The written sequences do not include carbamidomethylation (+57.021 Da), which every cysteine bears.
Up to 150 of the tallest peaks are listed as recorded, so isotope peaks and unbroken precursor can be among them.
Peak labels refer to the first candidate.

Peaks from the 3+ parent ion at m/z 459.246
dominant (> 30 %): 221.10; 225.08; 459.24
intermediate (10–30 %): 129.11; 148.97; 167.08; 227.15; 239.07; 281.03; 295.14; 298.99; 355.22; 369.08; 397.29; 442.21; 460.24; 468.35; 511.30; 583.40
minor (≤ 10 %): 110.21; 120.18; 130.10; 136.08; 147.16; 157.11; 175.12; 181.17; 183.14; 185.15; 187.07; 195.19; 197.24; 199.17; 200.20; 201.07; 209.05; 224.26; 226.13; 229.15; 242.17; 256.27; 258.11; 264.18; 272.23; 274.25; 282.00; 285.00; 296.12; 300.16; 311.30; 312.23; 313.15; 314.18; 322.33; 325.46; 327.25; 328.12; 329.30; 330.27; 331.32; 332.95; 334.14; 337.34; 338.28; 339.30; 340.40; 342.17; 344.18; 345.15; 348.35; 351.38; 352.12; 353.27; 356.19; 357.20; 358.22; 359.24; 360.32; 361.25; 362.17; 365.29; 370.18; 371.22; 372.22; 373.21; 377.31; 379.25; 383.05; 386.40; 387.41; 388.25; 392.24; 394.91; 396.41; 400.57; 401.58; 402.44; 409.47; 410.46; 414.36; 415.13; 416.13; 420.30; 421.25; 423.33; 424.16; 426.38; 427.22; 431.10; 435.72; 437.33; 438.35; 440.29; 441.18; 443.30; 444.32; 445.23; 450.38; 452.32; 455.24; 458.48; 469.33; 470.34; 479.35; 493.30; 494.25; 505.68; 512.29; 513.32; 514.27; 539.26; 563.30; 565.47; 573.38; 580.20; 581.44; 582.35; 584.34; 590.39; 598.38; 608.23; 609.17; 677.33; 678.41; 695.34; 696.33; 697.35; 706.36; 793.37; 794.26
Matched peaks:
y1 +K: 147.16
y3 +PT: 345.15
y4 +P: 442.21
y5 +S(ph): 609.17
y6 +S: 696.33
y7 +P: 793.37
y7²⁺: 397.29
b2 +KL: 242.17
b3 +L: 355.22
b4 +L: 468.35
b5 +D: 583.40
y1-H2O: 129.11
y7-H3PO4: 695.34
b3-NH3: 338.28
b4-H2O: 450.38
y5-H3PO4 or y9²⁺: 511.30
b3 iso1: 356.19
y4 iso1: 443.30
b4 iso1: 469.33
b5 iso1: 584.34
y6 iso1: 697.35
y7 iso1: 794.26
Rank 1: KLLLDPSS(ph)PPTK
ID confidence: secure, 98%
Next best: -
Modifications: phosphorylation on S8; Elemental formula: C59H103N14O21P; Protein: Ragulator complex protein LAMTOR1 (LAMTOR1, Q6IAA8); Location: 20-31; Measured neutral mass: 1374.716 Da

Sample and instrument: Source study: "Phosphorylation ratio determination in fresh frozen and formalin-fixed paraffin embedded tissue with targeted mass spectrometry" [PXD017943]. Species sampled: Homo sapiens. The sample: material: fresh frozen brain tissue; clinical group: normal brain. What were the spectra measured on? Orbitrap Fusion Lumos. Low-resolution MS/MS; allow 0.5 m/z on fragment masses.